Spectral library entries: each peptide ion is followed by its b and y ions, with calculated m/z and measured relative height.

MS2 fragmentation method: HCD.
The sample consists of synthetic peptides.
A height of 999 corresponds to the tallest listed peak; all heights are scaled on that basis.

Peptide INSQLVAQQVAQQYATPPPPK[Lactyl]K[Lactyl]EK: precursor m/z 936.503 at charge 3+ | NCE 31
147.1128 109 y1, 228.1343 75 b2, 276.1554 55 y2, 315.1663 20 b3, 435.7502 125 y6++
443.2249 138 b4, 484.2766 88 y7++, 532.8030 497 y8++, 556.3090 136 b5, 655.3774 109 b6
676.3876 15 y4, 726.4145 42 b7, 764.4063 45 y12++, 773.4404 76 y5, 854.4730 51 b8
870.4931 268 y6, 967.5459 265 y7, 982.5316 53 b9, 1064.5986 999 y8, 1081.6000 38 b10
1165.6464 120 y9, 1166.6184 84 b21++, 1236.6835 39 y10, 1280.6957 12 b12, 1290.6870 33 y22++
1347.7085 21 y23++, 1571.8176 8 b14

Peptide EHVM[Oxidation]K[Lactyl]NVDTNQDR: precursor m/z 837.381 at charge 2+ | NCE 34
175.1190 634 y1, 267.1088 999 b2, 290.1459 94 y2, 366.1772 667 b3, 532.2474 126 y4
633.2951 618 y5, 748.3220 381 y6, 772.8597 181 y12++, 847.3904 279 y7, 961.4333 503 y8
1161.5494 393 y9, 1308.5848 167 y10, 1407.6533 255 y11

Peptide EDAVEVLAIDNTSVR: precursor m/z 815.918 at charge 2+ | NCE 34
175.1190 296 y1, 245.0768 312 b2, 274.1874 47 y2, 316.1139 547 b3, 361.2194 237 y3
415.1823 319 b4, 462.2671 44 y4, 544.2249 192 b5, 576.3100 476 y5, 643.2933 79 b6
691.3369 432 y6, 804.4210 477 y7, 875.4581 991 y8, 988.5422 999 y9, 1087.6106 517 y10
1216.6532 664 y11, 1270.6161 147 b12, 1315.7216 106 y12

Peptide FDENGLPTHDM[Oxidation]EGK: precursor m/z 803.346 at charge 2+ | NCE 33
147.1128 70 y1, 204.1343 134 y2, 263.1026 257 b2, 333.1768 39 y3, 392.1452 88 b3
417.1765 19 y7++, 465.7029 106 y8++, 480.2122 98 y4, 506.1881 21 b4, 506.2302 9 b9++
522.2449 20 y9++, 550.7557 15 y10++, 563.2096 113 b5, 595.2392 101 y5, 676.2937 27 b6
729.8119 17 y13++, 732.2981 107 y6, 833.3458 70 y7, 930.3986 999 y8, 1011.4531 21 b9
1043.4827 53 y9, 1100.5040 110 y10, 1126.4800 29 b10, 1214.5470 57 y11, 1343.5896 15 y12
1458.6166 12 y13

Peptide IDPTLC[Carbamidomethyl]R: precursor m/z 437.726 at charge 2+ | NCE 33
175.1190 134 y1, 229.1183 149 b2, 275.1443 8 y4++, 323.6707 455 y5++, 335.1496 100 y2
448.2337 346 y3, 549.2814 665 y4, 646.3341 999 y5, 761.3610 90 y6

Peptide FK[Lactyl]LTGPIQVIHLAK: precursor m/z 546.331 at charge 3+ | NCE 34
147.1128 251 y1, 218.1499 206 y2, 234.6501 25 y4++, 291.1921 27 y5++, 331.2340 223 y3
340.7263 28 y6++, 348.1918 703 b2, 358.7025 81 b6++, 461.2758 185 b3, 468.2929 533 y4
479.2738 54 b8++, 509.8240 236 y9++, 538.3348 222 y10++, 562.3235 47 b4, 581.3770 465 y5
588.8586 125 y11++, 619.3450 999 b5, 680.4454 599 y6, 716.3978 115 b6, 808.5040 671 y7
829.4818 94 b7, 921.5880 149 y8, 957.5404 32 b8, 1018.6407 78 y9, 1075.6622 141 y10
1176.7100 80 y11

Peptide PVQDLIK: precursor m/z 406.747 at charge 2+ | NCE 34
147.1128 999 y1, 197.1284 344 b2, 260.1969 414 y2, 325.1870 209 b3, 373.2809 180 y3
440.2140 834 b4, 488.3079 155 y4, 553.2980 147 b5, 616.3665 398 y5, 715.4349 519 y6

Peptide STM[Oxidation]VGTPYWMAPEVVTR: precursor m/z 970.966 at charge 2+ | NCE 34
175.1190 316 y1, 189.0870 22 b2, 276.1666 42 y2, 336.1224 120 b3, 375.2350 61 y3
435.1908 30 b4, 474.3035 57 y4, 492.2122 23 b5, 603.3461 28 y5, 626.3132 26 y10++
700.3988 241 y6, 771.4359 165 y7, 902.4764 219 y8, 1088.5558 220 y9, 1251.6190 105 y10
1348.6719 999 y11, 1449.7195 82 y12, 1506.7410 182 y13, 1605.8093 40 y14

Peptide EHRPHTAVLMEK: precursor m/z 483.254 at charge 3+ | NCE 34
147.1128 936 y1, 267.1088 216 b2, 276.1554 340 y2, 329.1644 143 b5++, 379.6883 261 b6++
407.1959 460 y3, 415.2068 646 b7++, 464.7410 999 b8++, 464.7497 999 y8++, 520.2800 310 y4
521.2831 421 b9++, 619.3484 373 y5, 657.3216 147 b5, 690.3855 336 y6

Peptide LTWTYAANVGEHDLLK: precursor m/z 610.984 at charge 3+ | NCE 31
147.1128 533 y1, 187.1441 999 y3++, 215.1390 572 b2, 260.1969 180 y2, 313.1870 67 y5++
373.2809 130 y3, 401.2183 13 b3, 406.2191 18 y7++, 455.7533 67 y8++, 488.3079 155 y4
502.2660 40 b4, 512.7747 78 y9++, 548.2933 164 y10++, 583.8118 321 y11++, 625.3668 275 y5
665.3293 506 b5, 665.3435 506 y12++, 715.8674 288 y13++, 754.4094 78 y6, 807.4036 43 b7
808.9070 150 y14++, 811.4308 780 y7, 910.4993 228 y8, 1020.5149 7 b9, 1024.5422 142 y9
1095.5793 32 y10

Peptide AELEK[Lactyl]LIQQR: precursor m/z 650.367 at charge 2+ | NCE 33
175.1190 342 y1, 201.0870 649 b2, 303.1775 275 y2, 314.1711 218 b3, 429.2638 57 y6++
431.2361 681 y3, 443.2137 83 b4, 493.7851 17 y7++, 544.3202 850 y4, 643.3297 89 b5
657.4042 999 y5, 756.4138 72 b6, 857.5203 951 y6, 869.4979 18 b7, 986.5629 845 y7
1099.6470 451 y8

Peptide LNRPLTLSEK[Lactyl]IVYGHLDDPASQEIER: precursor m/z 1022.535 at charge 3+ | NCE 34
175.1190 359 y1, 228.1343 153 b2, 384.2354 117 b3, 417.2456 65 y3, 546.2882 44 y4
612.8510 154 b10++, 674.3468 44 y5, 705.3364 110 y12++, 733.8472 39 y13++, 761.3788 90 y6
808.5040 62 b7, 815.3788 117 y14++, 895.5359 41 b8, 897.4991 60 b15++, 929.4687 999 y8
954.0411 44 b16++, 1011.5546 66 b17++, 1024.5786 159 b9, 1044.4956 145 y9, 1069.0680 176 b18++
1159.5226 341 y10, 1224.6947 160 b10, 1272.6067 272 y11, 1337.7787 108 b11, 1409.6655 104 y12
1436.8472 151 b12, 1466.6870 159 y13, 1599.9105 81 b13, 1629.7504 117 y14, 1656.9319 207 b14